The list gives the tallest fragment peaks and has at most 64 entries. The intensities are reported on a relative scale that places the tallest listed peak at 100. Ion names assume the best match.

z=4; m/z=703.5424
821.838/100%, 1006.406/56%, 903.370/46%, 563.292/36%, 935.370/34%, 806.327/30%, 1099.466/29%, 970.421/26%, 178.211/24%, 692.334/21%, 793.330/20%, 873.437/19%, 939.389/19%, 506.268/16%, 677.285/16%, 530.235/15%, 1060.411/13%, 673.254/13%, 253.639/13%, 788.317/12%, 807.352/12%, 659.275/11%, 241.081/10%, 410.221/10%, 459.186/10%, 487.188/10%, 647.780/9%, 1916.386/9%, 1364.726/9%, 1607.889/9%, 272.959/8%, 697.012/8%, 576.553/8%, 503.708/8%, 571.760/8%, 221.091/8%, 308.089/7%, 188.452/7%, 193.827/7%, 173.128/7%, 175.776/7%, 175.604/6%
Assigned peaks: [(506.268, "y4"), (253.639, "y4++"), (563.292, "y5 +G"), (692.334, "y6 +E"), (970.421, "y8 +YD"), (1099.466, "y9 +E"), (793.330, "y13++"), (821.838, "y14++ +G"), (903.370, "y15++ +Y"), (677.285, "b5"), (806.327, "b6 +E"), (935.370, "b7 +E"), (1006.406, "b8 +A"), (503.708, "b8++"), (788.317, "b13++"), (1060.411, "b17++"), (530.235, "b4-H2O"), (659.275, "b5-H2O"), (459.186, "b7-H2O++"), (221.091, "int(YG)"), (487.188, "int(YEGH)")]
Shortlist:
1. EDRFEEEAYGYEGHEYDEGPAYR, 0.99
Modified residues: none; Theoretical neutral mass: 2810.1368 Da; Mass error: +1.3 ppm; Matched intensity: 71%; Bond coverage: 12 of 22; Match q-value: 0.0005; Source protein: Cell division protein SepF (sepF, A0R008); Precursor neutral mass: 2810.140 Da; Order not shown by the fragments: E1-E5, Y11-G13, Y16-D17, P20-R23

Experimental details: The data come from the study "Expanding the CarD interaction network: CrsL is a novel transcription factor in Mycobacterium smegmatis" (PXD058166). Taxon: Mycolicibacterium smegmatis. Digestion was done with trypsin. Instrument: Orbitrap Fusion Lumos, HCD.